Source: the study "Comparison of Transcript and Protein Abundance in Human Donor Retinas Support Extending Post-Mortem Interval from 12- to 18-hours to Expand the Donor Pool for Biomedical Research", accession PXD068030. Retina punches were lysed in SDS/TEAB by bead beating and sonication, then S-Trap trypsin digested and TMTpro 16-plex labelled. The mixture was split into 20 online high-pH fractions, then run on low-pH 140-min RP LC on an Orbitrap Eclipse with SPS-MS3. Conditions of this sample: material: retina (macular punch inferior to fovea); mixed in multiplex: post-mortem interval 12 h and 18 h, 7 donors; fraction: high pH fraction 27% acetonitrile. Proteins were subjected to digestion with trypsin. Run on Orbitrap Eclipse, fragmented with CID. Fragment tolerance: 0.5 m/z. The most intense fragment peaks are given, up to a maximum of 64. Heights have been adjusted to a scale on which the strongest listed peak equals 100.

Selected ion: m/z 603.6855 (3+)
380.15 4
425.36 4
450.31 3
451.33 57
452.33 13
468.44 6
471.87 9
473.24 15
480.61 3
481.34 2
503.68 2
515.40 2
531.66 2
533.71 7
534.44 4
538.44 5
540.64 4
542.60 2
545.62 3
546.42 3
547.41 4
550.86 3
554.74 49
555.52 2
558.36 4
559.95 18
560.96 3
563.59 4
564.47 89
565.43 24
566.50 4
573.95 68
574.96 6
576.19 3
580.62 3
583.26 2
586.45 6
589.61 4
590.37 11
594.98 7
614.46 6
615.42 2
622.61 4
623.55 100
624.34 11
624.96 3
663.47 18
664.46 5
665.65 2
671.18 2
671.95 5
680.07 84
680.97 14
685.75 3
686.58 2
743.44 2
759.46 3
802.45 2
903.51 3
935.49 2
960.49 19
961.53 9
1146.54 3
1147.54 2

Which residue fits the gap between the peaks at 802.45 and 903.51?
The gap amounts to 101.06; the matching residue is threonine (T) at residue mass 101.05.

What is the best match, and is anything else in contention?
1. [TMTpro]-GPVDETGWVIK[TMTpro], confident, 99%

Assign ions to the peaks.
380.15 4 n/a
425.36 4 n/a
450.31 3 n/a
451.33 57 y1
452.33 13 n/a
468.44 6 n/a
471.87 9 b7-H2O++
473.24 15 n/a
480.61 3 n/a
481.34 2 n/a
503.68 2 n/a
515.40 2 n/a
531.66 2 n/a
533.71 7 n/a
534.44 4 n/a
538.44 5 n/a
540.64 4 n/a
542.60 2 n/a
545.62 3 n/a
546.42 3 y2-H2O
547.41 4 y2-NH3
550.86 3 n/a
554.74 49 n/a
555.52 2 n/a
558.36 4 b3
559.95 18 y7-H2O++
560.96 3 n/a
563.59 4 n/a
564.47 89 y2
565.43 24 y2 isotope
566.50 4 n/a
573.95 68 b8++
574.96 6 n/a
576.19 3 n/a
580.62 3 n/a
583.26 2 n/a
586.45 6 n/a
589.61 4 n/a
590.37 11 n/a
594.98 7 n/a
614.46 6 n/a
615.42 2 n/a
622.61 4 n/a
623.55 100 b9++
624.34 11 n/a
624.96 3 n/a
663.47 18 y3
664.46 5 y3 isotope
665.65 2 n/a
671.18 2 n/a
671.95 5 n/a
680.07 84 b10++
680.97 14 n/a
685.75 3 n/a
686.58 2 n/a
743.44 2 n/a
759.46 3 n/a
802.45 2 b5
903.51 3 b6
935.49 2 n/a
960.49 19 b7
961.53 9 b7 isotope
1146.54 3 b8
1147.54 2 b8 isotope

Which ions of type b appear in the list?
b3, b5, b6, b7, b8, b9 and b10.

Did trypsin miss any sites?
No.